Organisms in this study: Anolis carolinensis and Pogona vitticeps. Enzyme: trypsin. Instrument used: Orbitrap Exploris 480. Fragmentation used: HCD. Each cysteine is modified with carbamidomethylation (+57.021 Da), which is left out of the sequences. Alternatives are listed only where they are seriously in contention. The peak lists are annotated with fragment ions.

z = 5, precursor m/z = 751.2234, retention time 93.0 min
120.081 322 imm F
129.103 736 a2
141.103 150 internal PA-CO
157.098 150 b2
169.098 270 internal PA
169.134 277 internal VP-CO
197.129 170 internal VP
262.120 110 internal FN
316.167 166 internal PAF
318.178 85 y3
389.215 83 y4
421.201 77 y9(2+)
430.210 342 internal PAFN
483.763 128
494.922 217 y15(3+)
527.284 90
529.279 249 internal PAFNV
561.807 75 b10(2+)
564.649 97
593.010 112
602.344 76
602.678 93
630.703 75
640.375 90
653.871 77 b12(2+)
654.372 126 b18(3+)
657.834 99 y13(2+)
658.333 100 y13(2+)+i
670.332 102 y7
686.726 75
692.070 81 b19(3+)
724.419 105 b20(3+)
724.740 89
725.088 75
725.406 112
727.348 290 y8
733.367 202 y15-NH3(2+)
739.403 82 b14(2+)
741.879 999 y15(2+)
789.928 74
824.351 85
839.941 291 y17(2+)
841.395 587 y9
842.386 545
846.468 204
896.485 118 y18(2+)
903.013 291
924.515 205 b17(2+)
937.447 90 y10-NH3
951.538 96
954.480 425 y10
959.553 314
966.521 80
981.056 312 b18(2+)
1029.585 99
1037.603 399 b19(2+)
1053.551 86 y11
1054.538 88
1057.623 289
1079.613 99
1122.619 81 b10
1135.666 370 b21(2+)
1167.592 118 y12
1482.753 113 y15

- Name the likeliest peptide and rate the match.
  {"GVPLYRHIADLAGNKELILPVPAFNVINGGSHAGNK": "90%"}

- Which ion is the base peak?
  m/z 741.879 represents y15(2+), namely the last 15 residues (PAFNVINGGSHAGNK), charge 2+.

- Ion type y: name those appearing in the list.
  y3, y4, y7, y8, y9, y10, y11, y12, y13, y15, y17 and y18.